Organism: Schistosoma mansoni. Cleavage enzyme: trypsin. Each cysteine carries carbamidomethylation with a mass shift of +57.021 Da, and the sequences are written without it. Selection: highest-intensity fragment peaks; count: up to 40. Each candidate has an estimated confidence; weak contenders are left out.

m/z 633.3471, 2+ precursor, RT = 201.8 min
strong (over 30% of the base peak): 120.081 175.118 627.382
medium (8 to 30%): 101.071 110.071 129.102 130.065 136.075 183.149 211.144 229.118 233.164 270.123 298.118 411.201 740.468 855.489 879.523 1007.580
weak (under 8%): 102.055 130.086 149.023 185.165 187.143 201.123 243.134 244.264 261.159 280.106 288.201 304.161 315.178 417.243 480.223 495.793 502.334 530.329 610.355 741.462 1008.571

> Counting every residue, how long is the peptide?
The peptide has 10 residues.

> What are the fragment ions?
627.382: y5
175.118: y1
740.468: y6
855.489: y7
229.118: int ID
298.118: b2
270.123: a2
211.144: int LP
411.201: b3
183.149: int LP-28
101.071: Q immonium
201.123: int ID-28
610.355: y5-17
280.106: b2-18
102.055: E immonium
530.329: y4
417.243: y3
304.161: y2
243.134: int LE

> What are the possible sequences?
(-17.03)-QWIDLPLLER
Match probability: 99%

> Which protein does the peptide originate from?
Aldedh domain-containing protein (G4VAZ9), residues 79 to 88.

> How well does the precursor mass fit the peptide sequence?
The m/z calculates to 633.3481, so the error is -1.5 ppm.

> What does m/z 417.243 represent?
m/z 417.243, ion y3, the last 3 residues (LER), charge 1+.

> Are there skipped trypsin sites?
Missed cleavages: none.